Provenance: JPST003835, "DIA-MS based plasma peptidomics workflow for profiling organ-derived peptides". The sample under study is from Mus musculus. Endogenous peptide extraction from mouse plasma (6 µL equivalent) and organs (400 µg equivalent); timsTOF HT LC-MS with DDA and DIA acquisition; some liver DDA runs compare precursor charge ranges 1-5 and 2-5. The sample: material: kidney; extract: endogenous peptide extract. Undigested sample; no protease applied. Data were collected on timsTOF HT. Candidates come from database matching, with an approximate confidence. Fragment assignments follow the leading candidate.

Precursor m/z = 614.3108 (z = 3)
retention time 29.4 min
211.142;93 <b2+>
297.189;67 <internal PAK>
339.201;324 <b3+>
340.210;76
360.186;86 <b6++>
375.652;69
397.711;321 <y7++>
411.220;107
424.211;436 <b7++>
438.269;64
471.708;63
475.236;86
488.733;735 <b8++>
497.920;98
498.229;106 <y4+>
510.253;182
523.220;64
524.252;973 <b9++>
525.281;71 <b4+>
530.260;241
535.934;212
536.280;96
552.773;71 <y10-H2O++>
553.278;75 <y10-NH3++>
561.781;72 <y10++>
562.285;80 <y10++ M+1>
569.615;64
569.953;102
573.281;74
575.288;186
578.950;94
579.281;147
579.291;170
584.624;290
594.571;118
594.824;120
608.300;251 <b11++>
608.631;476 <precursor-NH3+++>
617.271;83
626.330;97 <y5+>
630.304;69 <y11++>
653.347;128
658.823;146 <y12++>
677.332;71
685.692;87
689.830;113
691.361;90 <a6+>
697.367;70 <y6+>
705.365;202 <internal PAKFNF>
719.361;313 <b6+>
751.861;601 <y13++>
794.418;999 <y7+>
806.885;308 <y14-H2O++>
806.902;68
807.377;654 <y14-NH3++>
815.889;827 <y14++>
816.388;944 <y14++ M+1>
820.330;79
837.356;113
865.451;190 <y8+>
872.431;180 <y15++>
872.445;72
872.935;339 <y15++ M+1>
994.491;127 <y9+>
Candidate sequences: {"PIQWGHQEAPAKFNFA": 0.99}
PTMs: none
Share of listed intensity explained: 75%
Bond coverage: 12 of 15
Protein: Acyl-coenzyme A synthetase ACSM2, mitochondrial (Acsm2, Q8K0L3)
Precursor neutral mass: 1839.911 Da
Order taken from the database: F13-A16